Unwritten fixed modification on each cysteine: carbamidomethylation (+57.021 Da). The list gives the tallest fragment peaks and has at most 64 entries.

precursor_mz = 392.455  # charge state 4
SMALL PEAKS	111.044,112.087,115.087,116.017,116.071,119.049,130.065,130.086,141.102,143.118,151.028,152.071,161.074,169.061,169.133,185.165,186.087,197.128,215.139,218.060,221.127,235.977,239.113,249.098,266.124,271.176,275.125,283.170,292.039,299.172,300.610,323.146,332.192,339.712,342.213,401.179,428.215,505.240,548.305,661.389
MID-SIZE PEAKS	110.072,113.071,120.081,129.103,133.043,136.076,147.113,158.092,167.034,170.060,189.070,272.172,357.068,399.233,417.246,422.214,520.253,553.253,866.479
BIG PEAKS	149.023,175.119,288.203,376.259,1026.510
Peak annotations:
175.119 → y1
1026.510 → y8
110.072 → imm(H)
866.479 → y7
133.043 → imm(C(cam))
272.172 → y2
158.092 → y1-NH3
299.172 → b3
548.305 → y4-NH3
283.170 → y4^2
661.389 → y5-NH3
112.087 → imm(R-NH3)
271.176 → a3
428.215 → b4
339.712 → y5^2
143.118 → a2
505.240 → y8-NH3^2
Suggested sequence: LGQELCGMLHRPR [almost certain]
Modifications: only the fixed ones; Calculated monoisotopic mass: 1565.7919 Da; Matched intensity: 28%; Backbone bonds with an ion: 8 of 12; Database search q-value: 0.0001; Protein's organism: Rattus norvegicus; Precursor neutral mass: 1565.791 Da

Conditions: Material from Rattus norvegicus was analysed. The digest was prepared with trypsin. The measurements were made on Q Exactive. The peak lists were processed by MaxQuant, which moves fragments of known charge to their 1+ m/z.